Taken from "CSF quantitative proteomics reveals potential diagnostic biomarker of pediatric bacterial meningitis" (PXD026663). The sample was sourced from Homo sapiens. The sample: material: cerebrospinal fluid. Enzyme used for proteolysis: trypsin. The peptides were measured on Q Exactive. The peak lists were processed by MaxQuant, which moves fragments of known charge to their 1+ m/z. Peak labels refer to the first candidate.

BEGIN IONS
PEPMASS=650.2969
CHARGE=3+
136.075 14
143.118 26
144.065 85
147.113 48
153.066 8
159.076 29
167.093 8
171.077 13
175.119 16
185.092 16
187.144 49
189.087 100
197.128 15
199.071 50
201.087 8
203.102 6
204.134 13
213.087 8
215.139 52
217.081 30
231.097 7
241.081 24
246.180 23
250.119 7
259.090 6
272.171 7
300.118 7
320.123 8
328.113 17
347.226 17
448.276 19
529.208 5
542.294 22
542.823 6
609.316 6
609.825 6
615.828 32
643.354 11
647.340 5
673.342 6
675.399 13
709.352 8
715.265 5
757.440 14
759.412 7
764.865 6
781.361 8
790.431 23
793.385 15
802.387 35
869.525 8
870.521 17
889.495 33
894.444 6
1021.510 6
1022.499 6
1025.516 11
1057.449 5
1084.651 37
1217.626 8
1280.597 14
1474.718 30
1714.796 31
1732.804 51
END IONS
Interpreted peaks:
147.113 → y1
185.092 → internal TT-H2O
189.087 → a2
199.071 → b2-H2O
203.102 → internal TT
213.087 → internal TE-H2O
217.081 → b2
231.097 → internal TE
241.081 → internal EE-H2O
246.180 → y2
259.090 → internal EE
328.113 → b3-H2O
347.226 → y3
448.276 → y4
542.294 → y9^2+
615.828 → y10^2+
673.342 → y11^2+
675.399 → y6
790.431 → y7
793.385 → y13-H2O^2+
802.387 → y13^2+
889.495 → y8
1474.718 → y12
1714.796 → y14-H2O
1732.804 → y14
Best match: DTEEEDFH(+57.02)VDQVTTVK
Confidence in the match: 90%
Runners-up: none close
Modified residues: carbamidomethylation on H8
Calculated mass: 1947.8698 Da
Precursor error: -0.5 ppm
Matched intensity: 54%
Protein: Alpha-1-antitrypsin (SERPINA1, P01009)
Residues: 226-241
Species: Homo sapiens
Observed mass: 1947.869 Da
Residues whose order the peaks leave open: D1-T2, Q11-V12